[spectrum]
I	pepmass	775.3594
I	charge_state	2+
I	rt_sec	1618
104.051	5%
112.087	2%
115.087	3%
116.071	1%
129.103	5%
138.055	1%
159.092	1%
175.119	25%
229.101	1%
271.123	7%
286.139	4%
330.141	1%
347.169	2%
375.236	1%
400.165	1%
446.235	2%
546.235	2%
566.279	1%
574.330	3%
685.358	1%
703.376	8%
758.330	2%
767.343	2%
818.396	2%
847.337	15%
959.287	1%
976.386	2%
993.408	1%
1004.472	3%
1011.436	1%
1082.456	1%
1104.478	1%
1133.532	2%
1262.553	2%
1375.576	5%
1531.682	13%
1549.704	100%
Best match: MREEWDEKVGDR (very high)
Mods: none; Precursor mass error: +3.3 ppm; Backbone bonds with an ion: 9 of 11; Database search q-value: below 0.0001; Source protein: CobW C-terminal domain-containing protein (HMPREF9195_02029, A0AA87TE72); Protein positions: 380-391; Precursor neutral mass: 1548.704 Da; Order taken from the database: M1-R2, G10-D11
Peaks accounted for:
mz,ion
1549.704,parent
175.119,y1
847.337,b6
703.376,y6
271.123,b2-NH3
1375.576,b11
104.051,imm M
574.330,y5
1004.472,y8
1262.553,y10
546.235,b4
976.386,b7
347.169,y3
446.235,y4
818.396,y7
112.087,imm R-NH3
1133.532,y9
400.165,b3-NH3
1104.478,b8
330.141,y3-NH3
685.358,y6-H2O
159.092,imm W

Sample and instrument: The sample: material: cell pellet. The digest was prepared with trypsin. The instrument in this experiment was Q Exactive.